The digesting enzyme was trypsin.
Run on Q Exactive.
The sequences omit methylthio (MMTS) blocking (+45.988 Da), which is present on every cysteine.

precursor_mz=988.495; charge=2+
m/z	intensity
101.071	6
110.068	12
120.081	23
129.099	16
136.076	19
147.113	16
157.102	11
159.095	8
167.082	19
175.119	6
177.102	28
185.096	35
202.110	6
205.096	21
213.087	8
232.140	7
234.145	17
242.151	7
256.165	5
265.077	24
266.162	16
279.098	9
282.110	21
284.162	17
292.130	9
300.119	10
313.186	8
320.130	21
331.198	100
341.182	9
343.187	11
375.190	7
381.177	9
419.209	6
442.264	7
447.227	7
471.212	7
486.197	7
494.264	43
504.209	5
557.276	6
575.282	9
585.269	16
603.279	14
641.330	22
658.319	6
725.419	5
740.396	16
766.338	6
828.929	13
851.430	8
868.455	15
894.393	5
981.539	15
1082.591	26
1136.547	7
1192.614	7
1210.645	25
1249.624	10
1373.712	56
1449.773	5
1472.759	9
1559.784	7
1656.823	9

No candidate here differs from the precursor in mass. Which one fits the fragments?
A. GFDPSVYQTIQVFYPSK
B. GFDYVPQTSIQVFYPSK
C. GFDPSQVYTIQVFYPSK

It's A: GFDPSVYQTIQVFYPSK.

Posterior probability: 99%
Peak labels: 101.071 [Q immonium] | 120.081 [F immonium] | 136.076 [Y immonium] | 147.113 [y1] | 177.102 [a2] | 205.096 [b2] | 213.087 [internal-DP] | 234.145 [y2] | 242.151 [internal-IQ] | 282.110 [internal-DPS-H2O] | 284.162 [internal-PSV] | 292.130 [a3] | 300.119 [internal-DPS] | 313.186 [y3-H2O] | 320.130 [b3] | 331.198 [y3] | 442.264 [internal-TIQV] | 447.227 [internal-PSVY] | 486.197 [b5-H2O] | 494.264 [y4] | 504.209 [b5] | 575.282 [a6] | 585.269 [b6-H2O] | 603.279 [b6] | 641.330 [y5] | 740.396 [y6] | 766.338 [b7] | 828.929 [y14 2+] | 851.430 [y7-NH3] | 868.455 [y7] | 894.393 [b8] | 981.539 [y8] | 1082.591 [y9] | 1210.645 [y10] | 1373.712 [y11] | 1472.759 [y12] | 1559.784 [y13]